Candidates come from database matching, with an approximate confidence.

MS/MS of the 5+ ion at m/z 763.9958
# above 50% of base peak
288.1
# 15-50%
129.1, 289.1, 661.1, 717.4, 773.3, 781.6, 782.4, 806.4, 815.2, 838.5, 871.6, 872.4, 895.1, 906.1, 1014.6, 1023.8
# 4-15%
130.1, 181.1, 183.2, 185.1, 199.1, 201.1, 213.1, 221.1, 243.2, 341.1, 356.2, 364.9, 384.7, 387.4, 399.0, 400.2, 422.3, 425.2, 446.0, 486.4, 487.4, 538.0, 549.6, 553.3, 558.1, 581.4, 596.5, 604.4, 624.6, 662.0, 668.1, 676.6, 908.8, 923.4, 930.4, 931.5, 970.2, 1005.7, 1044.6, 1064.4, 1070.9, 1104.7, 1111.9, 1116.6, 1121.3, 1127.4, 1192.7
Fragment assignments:
ion	m/z
y2	288.1
y4	487.4
y6^2+	364.9
y7^2+	422.3
y8	930.4
y9	1044.6
y10^2+	596.5
y11^2+	661.1
y12^2+	717.4
y14^2+	838.5
y15^2+	895.1
b2	213.1
b3	341.1
b5	553.3
b16^2+	871.6
b19^2+	1014.6
b20^2+	1070.9
b17-H2O^2+	906.1
b18-H2O^2+	970.2
b19-H2O^2+	1005.7
a2	185.1
b15^2+ or y22-H2O^3+	815.2
Peptide call: IVKPN[+0.9840]GEKPDEFESGISQALLELEM[+15.9949]NSDLKAQLR (0.85)
Modifications: deamidation on N5 and oxidation on M25; Formula: C165H271N43O58S; Calculated monoisotopic mass: 3814.9299 Da; Intensity explained: 48%; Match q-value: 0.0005; Protein's organism: Mus musculus; Measured neutral mass: 3814.943 Da; Order taken from the database: I1-V2, P4-N5, G6-I16, S17-A19, L21-E22, L29-K30, A31-Q32, L33-R34

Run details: The sample was taken from Mus musculus. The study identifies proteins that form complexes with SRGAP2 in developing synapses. For digestion, trypsin was used. Acquired on Orbitrap Fusion with HCD. Fragments were measured at unit resolution, so match them within 0.5 m/z.